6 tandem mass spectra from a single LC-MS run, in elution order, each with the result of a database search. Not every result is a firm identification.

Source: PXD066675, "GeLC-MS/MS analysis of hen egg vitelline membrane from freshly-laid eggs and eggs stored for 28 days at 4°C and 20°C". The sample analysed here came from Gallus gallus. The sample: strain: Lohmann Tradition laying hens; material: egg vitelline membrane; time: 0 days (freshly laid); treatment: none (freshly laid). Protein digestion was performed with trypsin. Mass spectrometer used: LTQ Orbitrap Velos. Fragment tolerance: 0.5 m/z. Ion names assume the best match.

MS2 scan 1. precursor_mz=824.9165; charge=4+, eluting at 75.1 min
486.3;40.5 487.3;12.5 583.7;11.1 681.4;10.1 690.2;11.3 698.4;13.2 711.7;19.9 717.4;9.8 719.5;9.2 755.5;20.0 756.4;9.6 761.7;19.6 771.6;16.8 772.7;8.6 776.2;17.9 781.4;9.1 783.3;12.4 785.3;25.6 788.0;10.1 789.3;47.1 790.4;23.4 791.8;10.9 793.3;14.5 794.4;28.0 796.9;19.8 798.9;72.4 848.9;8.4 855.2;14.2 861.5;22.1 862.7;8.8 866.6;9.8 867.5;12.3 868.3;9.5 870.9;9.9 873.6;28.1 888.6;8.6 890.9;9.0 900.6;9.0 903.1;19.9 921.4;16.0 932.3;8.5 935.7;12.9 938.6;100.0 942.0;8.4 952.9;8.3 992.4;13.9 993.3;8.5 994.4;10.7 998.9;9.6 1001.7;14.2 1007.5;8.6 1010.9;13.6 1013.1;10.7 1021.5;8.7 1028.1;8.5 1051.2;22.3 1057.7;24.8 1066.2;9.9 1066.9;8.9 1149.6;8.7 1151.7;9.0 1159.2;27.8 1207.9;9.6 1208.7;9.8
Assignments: 486.3 [y4], 698.4 [y6], 755.5 [y7], 1010.9 [y18^2], 888.6 [b8], 1001.7 [b9], 690.2 [b12^2], 1066.2 [b18^2], 1207.9 [b21^2], 756.4 [y7 M+1]
Best hit: FAGDNRNLIYITC[Carbamidomethyl]HLK[Methyl]VTPADQGPDPQNK 0.70

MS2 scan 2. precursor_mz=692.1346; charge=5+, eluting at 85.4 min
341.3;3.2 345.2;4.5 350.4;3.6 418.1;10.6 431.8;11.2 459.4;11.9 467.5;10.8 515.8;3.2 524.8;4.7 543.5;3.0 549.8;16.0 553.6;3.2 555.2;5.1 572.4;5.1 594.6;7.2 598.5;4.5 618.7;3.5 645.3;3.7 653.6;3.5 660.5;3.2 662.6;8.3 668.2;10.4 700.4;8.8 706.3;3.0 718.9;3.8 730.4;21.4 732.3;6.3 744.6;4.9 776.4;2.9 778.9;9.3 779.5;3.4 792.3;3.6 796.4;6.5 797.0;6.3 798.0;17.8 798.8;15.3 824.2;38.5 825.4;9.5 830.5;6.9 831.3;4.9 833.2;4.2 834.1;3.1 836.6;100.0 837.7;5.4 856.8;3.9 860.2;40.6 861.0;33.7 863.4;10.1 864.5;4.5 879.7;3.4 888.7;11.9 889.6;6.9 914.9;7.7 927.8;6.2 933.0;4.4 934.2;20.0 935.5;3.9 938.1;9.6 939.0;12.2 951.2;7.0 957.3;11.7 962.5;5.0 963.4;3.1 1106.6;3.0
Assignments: 345.2 [y3], 459.4 [y4], 572.4 [y5], 744.6 [y7], 824.2 [y15^2], 549.8 [y15^3], 888.7 [y16^2], 938.1 [y17^2], 778.9 [y21^3], 798.0 [y22^3], 836.6 [y23^3], 860.2 [y24^3], 939.0 [b25^3], 418.1 [b3-H2O], 863.4 [b7-NH3], 864.5 [b7-NH3 M+1]
Best hit: QFC[Carbamidomethyl]HSGYAN[Deamidated]GFALKVEPSQFGRDDTALNGIR 0.55 / QFC[Carbamidomethyl]HSGYANGFALKVEPSQ[Deamidated]FGRDDTALNGIR 0.05

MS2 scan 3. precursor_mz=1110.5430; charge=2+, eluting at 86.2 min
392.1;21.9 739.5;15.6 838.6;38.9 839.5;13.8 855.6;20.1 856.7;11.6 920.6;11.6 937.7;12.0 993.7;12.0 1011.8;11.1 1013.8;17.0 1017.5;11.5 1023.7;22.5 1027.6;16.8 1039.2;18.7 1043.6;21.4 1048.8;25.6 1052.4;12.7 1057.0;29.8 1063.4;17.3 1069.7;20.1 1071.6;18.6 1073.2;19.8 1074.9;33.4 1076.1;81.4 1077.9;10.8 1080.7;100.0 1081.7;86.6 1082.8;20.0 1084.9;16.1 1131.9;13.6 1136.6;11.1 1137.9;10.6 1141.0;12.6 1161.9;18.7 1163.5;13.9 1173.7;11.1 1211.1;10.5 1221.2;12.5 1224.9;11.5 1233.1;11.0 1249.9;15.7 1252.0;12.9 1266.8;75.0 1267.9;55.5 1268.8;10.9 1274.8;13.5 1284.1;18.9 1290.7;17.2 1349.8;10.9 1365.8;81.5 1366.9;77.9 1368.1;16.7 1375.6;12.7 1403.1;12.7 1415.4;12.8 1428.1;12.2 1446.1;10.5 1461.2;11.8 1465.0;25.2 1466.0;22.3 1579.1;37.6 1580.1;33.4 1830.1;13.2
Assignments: 1023.7 [y9], 1080.7 [y10], 1266.8 [y11], 1365.8 [y12], 1465.0 [y13], 1579.1 [y14], 855.6 [b8], 739.5 [b7-NH3], 838.6 [b8-NH3], 937.7 [b9-NH3], 839.5 [b8-NH3 M+1], 856.7 [b8 M+1], 1081.7 [y10 M+1], 1267.9 [y11 M+1], 1366.9 [y12 M+1], 1466.0 [y13 M+1], 1580.1 [y14 M+1]
Best hit: LGEDNINVVE[Carbamidomethyl]GNEQFISASK 0.40

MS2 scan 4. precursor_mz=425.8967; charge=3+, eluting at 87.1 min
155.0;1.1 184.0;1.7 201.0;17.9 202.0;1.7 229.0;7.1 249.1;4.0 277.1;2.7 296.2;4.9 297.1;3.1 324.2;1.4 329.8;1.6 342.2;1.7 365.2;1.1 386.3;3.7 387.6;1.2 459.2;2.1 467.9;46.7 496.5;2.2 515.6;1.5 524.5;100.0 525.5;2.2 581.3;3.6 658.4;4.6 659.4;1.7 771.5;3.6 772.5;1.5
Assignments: 658.4 [y5], 771.5 [y6], 386.3 [y6^2], 467.9 [y7^2], 524.5 [y8^2], 581.3 [y9^2], 229.0 [b2], 201.0 [a2], 659.4 [y5 M+1], 772.5 [y6 M+1]
Best hit: N[Deamidated]LIYITC[Carbamidomethyl]HLK 0.95
Precursor mass error: -0.8 ppm
Order taken from the database: T6-K10

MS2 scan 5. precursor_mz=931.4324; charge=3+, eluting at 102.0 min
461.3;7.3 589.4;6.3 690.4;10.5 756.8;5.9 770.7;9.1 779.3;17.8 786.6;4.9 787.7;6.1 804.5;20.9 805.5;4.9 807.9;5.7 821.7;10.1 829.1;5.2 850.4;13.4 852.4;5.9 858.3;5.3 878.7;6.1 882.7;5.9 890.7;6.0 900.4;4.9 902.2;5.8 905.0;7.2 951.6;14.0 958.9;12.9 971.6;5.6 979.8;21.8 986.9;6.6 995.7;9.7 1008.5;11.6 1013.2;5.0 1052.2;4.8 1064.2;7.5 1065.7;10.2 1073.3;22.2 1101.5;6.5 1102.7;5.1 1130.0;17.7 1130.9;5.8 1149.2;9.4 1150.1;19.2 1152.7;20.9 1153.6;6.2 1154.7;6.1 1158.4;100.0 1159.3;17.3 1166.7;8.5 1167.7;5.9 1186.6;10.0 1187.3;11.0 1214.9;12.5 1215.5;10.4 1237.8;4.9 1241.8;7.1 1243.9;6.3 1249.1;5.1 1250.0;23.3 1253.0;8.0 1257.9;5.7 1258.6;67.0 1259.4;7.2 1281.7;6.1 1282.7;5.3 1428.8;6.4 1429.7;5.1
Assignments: 461.3 [y4], 589.4 [y5], 690.4 [y6], 804.5 [y7], 951.6 [y8], 1065.7 [y9], 1152.7 [y10], 1281.7 [y11], 1428.8 [y12], 779.3 [y13^2], 850.4 [y15^2], 979.8 [y17^2], 1130.0 [y19^2], 1158.4 [y20^2], 1214.9 [y21^2], 1052.2 [b18^2], 1166.7 [b20^2], 1149.2 [y20-H2O^2], 1153.6 [y10 M+1], 1282.7 [y11 M+1], 1429.7 [y12 M+1]
Best hit: [Carbamidomethyl]-GYSLGNWVC[Carbamidomethyl]AAKFESNFNTQATNR 0.50 / GYSLGNWVC[Carbamidomethyl]AAK[Carbamidomethyl]FESNFNTQATNR 0.10

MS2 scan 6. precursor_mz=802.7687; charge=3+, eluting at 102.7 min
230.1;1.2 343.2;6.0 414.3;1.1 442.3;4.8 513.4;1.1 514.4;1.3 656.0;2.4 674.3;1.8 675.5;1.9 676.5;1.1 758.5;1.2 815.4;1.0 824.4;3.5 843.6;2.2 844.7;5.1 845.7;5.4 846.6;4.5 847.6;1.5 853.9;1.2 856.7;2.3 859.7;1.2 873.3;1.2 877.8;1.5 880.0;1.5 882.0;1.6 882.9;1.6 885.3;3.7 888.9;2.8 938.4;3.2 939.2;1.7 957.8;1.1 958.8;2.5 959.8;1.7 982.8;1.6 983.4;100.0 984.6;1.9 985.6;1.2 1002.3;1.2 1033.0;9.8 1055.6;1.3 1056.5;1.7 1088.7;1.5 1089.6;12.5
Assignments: 856.7 [y14^2], 885.3 [y15^2], 983.4 [y17^2], 656.0 [y17^3], 1033.0 [y18^2], 1089.6 [y19^2], 343.2 [b3], 442.3 [b4], 845.7 [b9-H2O]
Best hit: TQLVPVGPATLQLPFPSH[Carbamidomethyl]YQR 0.35